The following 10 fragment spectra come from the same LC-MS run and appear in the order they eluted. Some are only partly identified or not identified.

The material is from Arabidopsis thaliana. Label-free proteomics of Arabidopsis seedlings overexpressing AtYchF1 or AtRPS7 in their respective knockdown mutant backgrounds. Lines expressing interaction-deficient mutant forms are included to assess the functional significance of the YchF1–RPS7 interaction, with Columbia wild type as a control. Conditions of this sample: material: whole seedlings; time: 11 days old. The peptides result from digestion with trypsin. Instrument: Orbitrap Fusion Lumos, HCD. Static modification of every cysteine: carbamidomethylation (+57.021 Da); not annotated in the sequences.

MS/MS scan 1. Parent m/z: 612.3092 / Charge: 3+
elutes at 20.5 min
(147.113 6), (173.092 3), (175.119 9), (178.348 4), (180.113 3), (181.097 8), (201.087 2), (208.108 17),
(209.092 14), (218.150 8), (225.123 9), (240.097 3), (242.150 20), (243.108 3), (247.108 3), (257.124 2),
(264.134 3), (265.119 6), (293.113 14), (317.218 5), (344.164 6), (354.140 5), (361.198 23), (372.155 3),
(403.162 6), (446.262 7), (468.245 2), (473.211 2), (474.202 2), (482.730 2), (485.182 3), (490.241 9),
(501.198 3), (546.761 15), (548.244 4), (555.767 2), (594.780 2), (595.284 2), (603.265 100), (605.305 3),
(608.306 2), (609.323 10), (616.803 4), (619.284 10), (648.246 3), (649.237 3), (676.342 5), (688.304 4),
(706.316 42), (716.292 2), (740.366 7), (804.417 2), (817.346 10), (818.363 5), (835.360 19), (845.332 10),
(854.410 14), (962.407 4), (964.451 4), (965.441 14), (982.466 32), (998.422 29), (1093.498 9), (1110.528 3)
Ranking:
1. PYQTLGGGANTVAHGYTK, more likely than not
Assignments:
mz,ion
147.113,y1
372.155,b3-NH3
468.245,y4
605.305,y5
616.803,y13²⁺
676.342,y6

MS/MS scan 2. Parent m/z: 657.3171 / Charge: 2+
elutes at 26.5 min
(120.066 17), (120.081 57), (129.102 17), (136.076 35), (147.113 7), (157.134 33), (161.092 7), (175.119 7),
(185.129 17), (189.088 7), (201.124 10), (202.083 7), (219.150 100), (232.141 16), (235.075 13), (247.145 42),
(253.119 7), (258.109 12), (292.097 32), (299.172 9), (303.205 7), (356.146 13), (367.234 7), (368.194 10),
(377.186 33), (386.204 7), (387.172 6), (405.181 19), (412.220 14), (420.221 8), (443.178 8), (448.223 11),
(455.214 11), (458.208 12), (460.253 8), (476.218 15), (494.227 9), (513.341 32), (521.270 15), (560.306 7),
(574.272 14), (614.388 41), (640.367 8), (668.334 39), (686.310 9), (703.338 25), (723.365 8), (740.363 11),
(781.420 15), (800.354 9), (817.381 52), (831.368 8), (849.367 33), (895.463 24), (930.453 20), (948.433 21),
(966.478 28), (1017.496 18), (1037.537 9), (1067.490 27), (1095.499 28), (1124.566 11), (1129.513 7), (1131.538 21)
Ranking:
1. FVYDKSPEEVT, about even
Assignments:
mz,ion
120.066,y1
120.081,Imm-F
136.076,Imm-Y
201.124,y2-H2O
219.150,a2
247.145,b2
356.146,internal-PEE
443.178,internal-SPEE
455.214,internal-PEEV
494.227,internal-YDKS
574.272,y5
740.363,b6
1067.490,y9
1095.499,b9

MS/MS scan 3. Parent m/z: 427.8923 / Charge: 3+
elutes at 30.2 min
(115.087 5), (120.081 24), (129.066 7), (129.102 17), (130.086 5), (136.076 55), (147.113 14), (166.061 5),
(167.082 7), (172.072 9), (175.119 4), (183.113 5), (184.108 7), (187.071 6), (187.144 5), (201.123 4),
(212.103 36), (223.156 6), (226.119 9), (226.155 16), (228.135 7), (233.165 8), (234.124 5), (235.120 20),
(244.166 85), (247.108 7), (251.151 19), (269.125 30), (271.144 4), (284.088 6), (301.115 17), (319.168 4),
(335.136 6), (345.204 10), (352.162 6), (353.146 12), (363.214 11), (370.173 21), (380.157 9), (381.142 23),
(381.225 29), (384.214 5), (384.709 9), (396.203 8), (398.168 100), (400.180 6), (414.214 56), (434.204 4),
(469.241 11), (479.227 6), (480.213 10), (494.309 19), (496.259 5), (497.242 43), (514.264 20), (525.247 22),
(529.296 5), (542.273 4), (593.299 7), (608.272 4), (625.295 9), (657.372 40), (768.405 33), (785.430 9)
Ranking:
1. PNGEVQYLHPK, almost certain
Chemical formula: C58H88N16O17
Monoisotopic mass: 1280.6513 Da
Bonds covered: 9 of 10
Assignments:
mz,ion
129.102,y1-H2O
130.086,y1-NH3
136.076,Imm-Y
147.113,y1
172.072,internal-NG
184.108,a2
187.071,internal-GE
212.103,b2
223.156,internal-LH-CO
226.155,y2-H2O
228.135,internal-VQ
235.120,internal-HP
244.166,y2
251.151,internal-LH
269.125,b3
301.115,internal-NGE
363.214,y3-H2O
370.173,a4
380.157,b4-H2O
381.142,b4-NH3
381.225,y3
384.709,y6-NH3²⁺
398.168,b4
400.180,internal-NGEV
414.214,internal-YLH
479.227,b5-H2O
480.213,b5-NH3
494.309,y4
542.273,internal-QYLH
608.272,b6-NH3
625.295,b6
657.372,y5
768.405,y6-NH3
785.430,y6

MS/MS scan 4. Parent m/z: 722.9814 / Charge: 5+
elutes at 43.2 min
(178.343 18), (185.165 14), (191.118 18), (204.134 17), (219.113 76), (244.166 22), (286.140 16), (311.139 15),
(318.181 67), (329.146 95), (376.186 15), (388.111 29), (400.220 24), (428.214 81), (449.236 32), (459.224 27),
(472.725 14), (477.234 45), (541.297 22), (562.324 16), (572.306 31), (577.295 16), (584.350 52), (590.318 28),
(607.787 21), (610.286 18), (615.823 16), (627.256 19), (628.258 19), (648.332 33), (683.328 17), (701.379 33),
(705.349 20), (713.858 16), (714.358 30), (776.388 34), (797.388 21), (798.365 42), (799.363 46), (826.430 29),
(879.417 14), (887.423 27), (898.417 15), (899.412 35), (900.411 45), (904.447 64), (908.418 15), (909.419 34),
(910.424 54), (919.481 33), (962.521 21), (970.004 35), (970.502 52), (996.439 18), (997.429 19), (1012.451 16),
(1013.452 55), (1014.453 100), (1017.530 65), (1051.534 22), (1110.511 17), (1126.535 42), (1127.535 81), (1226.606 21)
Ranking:
1. AKLKASTDFVGLNYYTSVFSNHLEKPDPSKPR with an M+1 precursor, about even
Assignments:
mz,ion
584.350,y5
826.430,y14²⁺
919.481,y16²⁺
962.521,b9
970.004,y17²⁺
970.502,y17²⁺ iso1
1051.534,y18²⁺

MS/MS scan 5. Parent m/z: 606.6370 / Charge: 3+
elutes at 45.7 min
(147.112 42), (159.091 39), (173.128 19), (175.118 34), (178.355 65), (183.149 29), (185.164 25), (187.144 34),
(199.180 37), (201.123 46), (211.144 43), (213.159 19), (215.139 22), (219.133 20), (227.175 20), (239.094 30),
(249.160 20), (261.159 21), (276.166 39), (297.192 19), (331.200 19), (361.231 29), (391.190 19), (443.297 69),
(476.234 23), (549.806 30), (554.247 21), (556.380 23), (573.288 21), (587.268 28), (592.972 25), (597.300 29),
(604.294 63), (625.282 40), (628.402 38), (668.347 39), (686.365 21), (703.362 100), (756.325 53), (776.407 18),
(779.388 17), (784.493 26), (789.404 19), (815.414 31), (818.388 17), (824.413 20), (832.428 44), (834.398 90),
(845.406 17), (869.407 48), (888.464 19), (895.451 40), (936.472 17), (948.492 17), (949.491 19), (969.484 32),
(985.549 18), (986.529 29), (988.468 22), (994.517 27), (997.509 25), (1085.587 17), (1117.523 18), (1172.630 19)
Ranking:
1. LGHEGLNNLLMAYEDK with an M+1 precursor, highly likely
Chemical formula: C79H125N21O26S
Monoisotopic mass: 1815.8825 Da
Bonds covered: 5 of 15
Assignments:
mz,ion
147.112,y1
554.247,y4
625.282,y5
703.362,b7-H2O
756.325,y6
818.388,b8-NH3
869.407,y7
948.492,b9
949.491,b9 iso1

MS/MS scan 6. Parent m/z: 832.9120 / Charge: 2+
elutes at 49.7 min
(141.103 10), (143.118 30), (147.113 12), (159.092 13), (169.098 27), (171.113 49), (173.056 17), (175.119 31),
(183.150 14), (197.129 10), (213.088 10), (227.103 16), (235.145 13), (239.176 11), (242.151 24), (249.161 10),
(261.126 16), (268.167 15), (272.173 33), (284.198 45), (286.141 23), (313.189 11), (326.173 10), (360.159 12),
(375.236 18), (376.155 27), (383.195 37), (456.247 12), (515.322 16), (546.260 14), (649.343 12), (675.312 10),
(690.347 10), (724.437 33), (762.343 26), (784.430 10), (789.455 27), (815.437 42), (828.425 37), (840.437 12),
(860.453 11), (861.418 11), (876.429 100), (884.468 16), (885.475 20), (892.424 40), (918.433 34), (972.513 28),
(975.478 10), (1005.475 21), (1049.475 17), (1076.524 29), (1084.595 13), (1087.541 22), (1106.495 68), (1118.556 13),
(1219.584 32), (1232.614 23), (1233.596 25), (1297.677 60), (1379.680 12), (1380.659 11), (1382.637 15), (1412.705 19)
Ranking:
1. AVLM[Oxidation]DLEPGTMDSLR with an M+1 precursor, highly likely
Chemical formula: C69H118N18O25S2
Monoisotopic mass: 1662.7957 Da
Bonds covered: 7 of 14
Assignments:
mz,ion
143.118,a2
171.113,b2
175.119,y1
284.198,b3
375.236,y3
376.155,internal-LM[Oxidation]D
546.260,b5
762.343,y7-NH3
876.429,y8
1005.475,y9
1118.556,y10

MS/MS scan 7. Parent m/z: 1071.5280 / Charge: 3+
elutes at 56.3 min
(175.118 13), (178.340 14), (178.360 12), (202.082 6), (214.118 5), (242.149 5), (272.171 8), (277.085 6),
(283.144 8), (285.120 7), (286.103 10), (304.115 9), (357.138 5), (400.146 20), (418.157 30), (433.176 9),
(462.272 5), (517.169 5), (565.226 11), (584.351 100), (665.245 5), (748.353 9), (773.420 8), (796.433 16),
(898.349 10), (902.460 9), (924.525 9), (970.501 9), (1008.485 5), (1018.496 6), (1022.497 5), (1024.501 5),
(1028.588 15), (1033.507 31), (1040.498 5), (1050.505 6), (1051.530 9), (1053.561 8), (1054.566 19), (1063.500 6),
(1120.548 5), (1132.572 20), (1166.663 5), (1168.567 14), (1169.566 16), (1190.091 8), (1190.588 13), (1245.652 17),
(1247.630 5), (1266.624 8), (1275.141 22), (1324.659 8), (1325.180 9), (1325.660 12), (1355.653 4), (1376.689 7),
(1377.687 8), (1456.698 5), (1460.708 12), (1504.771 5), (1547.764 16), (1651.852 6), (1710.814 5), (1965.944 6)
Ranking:
1. [Carbamyl]-ASTDFVGLNYYTSVFSNHLEKPDPSKPR, highly likely
Chemical formula: C144H214N38O46
Monoisotopic mass: 3211.5574 Da
Bonds covered: 16 of 27
Assignments:
mz,ion
175.118,y1
202.082,b2
272.171,y2
285.120,b3-H2O
286.103,internal-STD-H2O
304.115,internal-STD
400.146,b4-H2O
418.157,b4
565.226,b5
584.351,y5
796.433,y7
924.525,y8
1033.507,y27³⁺
1051.530,y18²⁺
1053.561,y9
1166.663,y10
1190.091,y20²⁺
1190.588,y20²⁺ iso1
1266.624,y22-NH3²⁺
1275.141,y22²⁺
1324.659,y23²⁺
1504.771,y13
1651.852,y14

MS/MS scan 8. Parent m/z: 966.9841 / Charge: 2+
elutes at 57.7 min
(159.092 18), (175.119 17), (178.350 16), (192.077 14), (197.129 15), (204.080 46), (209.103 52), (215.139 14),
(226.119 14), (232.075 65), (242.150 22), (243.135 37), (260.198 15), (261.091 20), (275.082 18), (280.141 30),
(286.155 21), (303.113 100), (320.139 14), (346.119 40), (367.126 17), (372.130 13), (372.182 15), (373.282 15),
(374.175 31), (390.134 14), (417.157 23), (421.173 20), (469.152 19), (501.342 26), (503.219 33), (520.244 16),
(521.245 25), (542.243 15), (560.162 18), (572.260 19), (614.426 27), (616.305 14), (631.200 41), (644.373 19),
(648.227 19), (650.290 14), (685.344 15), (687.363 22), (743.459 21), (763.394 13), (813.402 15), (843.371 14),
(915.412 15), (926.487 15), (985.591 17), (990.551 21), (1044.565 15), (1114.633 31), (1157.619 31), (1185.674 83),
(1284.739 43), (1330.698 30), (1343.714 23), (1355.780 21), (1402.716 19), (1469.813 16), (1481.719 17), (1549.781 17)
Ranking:
1. CAACNAVAEELELQLLK with an M+1 precursor, almost certain
Chemical formula: C81H138N22O28S2
Monoisotopic mass: 1930.9492 Da
Bonds covered: 13 of 16
Assignments:
mz,ion
204.080,a2
232.075,b2
242.150,internal-AVA
260.198,y2
303.113,b3
346.119,internal-ACN
373.282,y3
417.157,internal-AACN
501.342,y4
560.162,b5-NH3
614.426,y5
631.200,b6-NH3
648.227,b6
743.459,y6
985.591,y8
1114.633,y9
1185.674,y10
1284.739,y11
1355.780,y12
1469.813,y13

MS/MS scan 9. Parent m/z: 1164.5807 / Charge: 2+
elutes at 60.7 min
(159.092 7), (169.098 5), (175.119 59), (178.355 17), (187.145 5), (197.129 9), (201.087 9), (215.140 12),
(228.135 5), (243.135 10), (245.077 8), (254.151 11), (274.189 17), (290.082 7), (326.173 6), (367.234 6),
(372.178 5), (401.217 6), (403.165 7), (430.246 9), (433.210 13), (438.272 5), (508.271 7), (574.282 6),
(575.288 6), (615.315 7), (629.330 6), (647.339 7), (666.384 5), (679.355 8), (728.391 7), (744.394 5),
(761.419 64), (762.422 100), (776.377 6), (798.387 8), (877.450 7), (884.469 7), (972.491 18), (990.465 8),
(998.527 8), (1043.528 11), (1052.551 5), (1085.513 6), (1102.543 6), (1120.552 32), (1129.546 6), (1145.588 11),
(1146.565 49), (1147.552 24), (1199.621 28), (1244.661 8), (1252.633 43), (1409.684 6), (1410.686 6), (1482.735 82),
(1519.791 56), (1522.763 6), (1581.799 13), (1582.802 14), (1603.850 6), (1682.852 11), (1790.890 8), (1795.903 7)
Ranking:
1. EIECLYPAVPSFLEYVQNR with an M+1 precursor, about even
2. NLRQM[Oxidation]QASPSRGAQELSGEPR, less likely
Assignments, assuming the first:
mz,ion
175.119,y1
215.140,a2
243.135,b2
372.178,b3
403.165,internal-IEC
679.355,y5
1252.633,y10
1519.791,y13
1682.852,y14

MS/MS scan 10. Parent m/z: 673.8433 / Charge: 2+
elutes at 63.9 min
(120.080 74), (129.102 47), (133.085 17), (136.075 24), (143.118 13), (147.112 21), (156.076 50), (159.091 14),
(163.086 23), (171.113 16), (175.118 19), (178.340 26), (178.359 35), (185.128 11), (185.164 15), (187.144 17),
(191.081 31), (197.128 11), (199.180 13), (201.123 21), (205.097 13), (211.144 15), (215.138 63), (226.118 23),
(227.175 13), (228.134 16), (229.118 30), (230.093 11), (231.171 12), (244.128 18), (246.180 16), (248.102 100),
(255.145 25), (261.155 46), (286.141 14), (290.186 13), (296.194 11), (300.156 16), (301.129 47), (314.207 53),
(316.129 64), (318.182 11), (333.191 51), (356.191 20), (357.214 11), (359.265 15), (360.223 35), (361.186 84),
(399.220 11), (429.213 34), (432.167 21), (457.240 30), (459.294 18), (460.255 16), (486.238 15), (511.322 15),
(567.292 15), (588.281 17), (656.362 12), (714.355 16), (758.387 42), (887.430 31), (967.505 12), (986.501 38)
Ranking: none found